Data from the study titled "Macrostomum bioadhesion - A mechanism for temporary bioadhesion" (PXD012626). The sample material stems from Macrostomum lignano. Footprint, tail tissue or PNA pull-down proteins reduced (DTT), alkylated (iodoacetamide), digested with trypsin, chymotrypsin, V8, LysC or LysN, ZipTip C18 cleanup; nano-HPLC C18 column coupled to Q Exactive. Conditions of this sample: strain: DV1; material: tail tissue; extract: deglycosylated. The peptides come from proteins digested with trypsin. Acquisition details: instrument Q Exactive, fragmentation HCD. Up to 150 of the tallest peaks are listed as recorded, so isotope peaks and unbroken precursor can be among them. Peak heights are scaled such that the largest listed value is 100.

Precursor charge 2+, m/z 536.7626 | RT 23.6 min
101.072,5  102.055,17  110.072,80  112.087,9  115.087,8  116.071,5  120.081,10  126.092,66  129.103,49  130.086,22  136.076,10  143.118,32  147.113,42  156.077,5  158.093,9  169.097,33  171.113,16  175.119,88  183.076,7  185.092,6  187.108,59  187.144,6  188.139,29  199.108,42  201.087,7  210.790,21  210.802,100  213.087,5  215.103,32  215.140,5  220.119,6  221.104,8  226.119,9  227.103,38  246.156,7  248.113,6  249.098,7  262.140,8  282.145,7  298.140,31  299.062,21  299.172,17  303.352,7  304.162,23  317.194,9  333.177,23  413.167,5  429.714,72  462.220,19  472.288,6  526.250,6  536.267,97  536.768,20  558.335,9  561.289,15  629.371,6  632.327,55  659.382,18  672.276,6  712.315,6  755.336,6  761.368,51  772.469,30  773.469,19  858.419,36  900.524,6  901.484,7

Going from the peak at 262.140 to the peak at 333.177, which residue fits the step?
Gap 71.037: alanine (A), residue mass 71.037.

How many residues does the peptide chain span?
Peptide length = 10 residues.

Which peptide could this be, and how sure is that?
VDPEAVEADK
Confidence: very strong

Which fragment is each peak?
y1 +K (147.11), y2 +D (262.14), y3 +A (333.18), y4 +E (462.22), y5 +V (561.29), y6 +A (632.33), y7 +E (761.37), y8 +P (858.42), y8++ (429.71), b2 +VD (215.10), y1-H2O (129.10), y1-NH3 (130.09), a2 (187.11), internal PEA (298.14), internal DPEA (413.17), internal PEAVE (526.25), imm E (102.06)